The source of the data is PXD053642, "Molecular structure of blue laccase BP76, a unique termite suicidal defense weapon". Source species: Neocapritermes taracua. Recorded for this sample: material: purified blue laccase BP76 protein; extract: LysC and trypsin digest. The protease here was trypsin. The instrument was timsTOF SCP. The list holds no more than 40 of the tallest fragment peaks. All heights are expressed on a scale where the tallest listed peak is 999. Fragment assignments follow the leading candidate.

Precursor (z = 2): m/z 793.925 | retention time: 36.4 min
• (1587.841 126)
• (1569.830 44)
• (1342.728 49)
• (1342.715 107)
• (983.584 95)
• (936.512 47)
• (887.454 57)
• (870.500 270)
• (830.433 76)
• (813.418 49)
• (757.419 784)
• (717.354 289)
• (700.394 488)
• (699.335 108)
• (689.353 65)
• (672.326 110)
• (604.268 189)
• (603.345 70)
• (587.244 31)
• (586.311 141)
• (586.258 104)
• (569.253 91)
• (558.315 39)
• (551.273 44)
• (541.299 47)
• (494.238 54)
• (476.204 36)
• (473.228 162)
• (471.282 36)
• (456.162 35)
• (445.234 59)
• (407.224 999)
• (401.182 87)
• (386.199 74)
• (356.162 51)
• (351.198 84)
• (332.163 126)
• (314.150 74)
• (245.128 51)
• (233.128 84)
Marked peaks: 245.128 b2, 314.150 b3-H2O, 332.163 b3, 351.198 GPPV internal, 386.199 SGQL internal, 401.182 b4-H2O, 407.224 y3, 476.204 b5, 586.258 b6-H2O, 586.311 y5-NH3, 587.244 b6-NH3, 603.345 y5, 604.268 b6, 699.335 b7-H2O, 700.394 y6, 717.354 b7, 757.419 y7, 813.418 b8-NH3, 830.433 b8, 870.500 y8, 887.454 b9, 983.584 y9, 1342.728 y13
Candidate peptides: {"MLSSGQLIGPPVPYK": 0.99}
Modified residues: none
Molecular formula: C73H119N17O20S
Calculated monoisotopic mass: 1585.8538 Da
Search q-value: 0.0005
Measured neutral mass: 1585.835 Da
Order not fixed by the main ion series: M1-L2, S4-G5, P11-V12, P13-K15